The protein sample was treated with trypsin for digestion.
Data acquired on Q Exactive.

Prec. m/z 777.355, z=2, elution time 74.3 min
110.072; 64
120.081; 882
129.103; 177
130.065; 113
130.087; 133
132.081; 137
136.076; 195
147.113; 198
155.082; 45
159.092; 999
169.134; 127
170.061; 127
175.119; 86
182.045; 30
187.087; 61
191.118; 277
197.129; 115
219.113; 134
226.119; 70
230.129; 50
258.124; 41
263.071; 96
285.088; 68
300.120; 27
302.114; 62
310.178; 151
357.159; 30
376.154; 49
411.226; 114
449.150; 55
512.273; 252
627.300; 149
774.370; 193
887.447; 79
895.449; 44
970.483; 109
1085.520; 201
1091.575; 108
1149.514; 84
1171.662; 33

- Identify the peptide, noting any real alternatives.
  #1 FAWDM[Oxidation]LFDTTYK [0.99]

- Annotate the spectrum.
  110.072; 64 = ?
120.081; 882 = immonium F
129.103; 177 = y1-H2O
130.065; 113 = ?
130.087; 133 = y1-NH3
132.081; 137 = ?
136.076; 195 = immonium Y
147.113; 198 = y1
155.082; 45 = ?
159.092; 999 = immonium W
169.134; 127 = ?
170.061; 127 = ?
175.119; 86 = ?
182.045; 30 = ?
187.087; 61 = ?
191.118; 277 = a2
197.129; 115 = ?
219.113; 134 = b2
226.119; 70 = ?
230.129; 50 = int(AW-CO)
258.124; 41 = int(AW)
263.071; 96 = int(DM[Oxidation])
285.088; 68 = ?
300.120; 27 = ?
302.114; 62 = int(WD)
310.178; 151 = y2
357.159; 30 = ?
376.154; 49 = int(DM[Oxidation]L)
411.226; 114 = y3
449.150; 55 = int(WDM[Oxidation])
512.273; 252 = y4
627.300; 149 = y5
774.370; 193 = y6
887.447; 79 = y7
895.449; 44 = ?
970.483; 109 = ?
1085.520; 201 = y9-CH4SO
1091.575; 108 = ?
1149.514; 84 = y9
1171.662; 33 = ?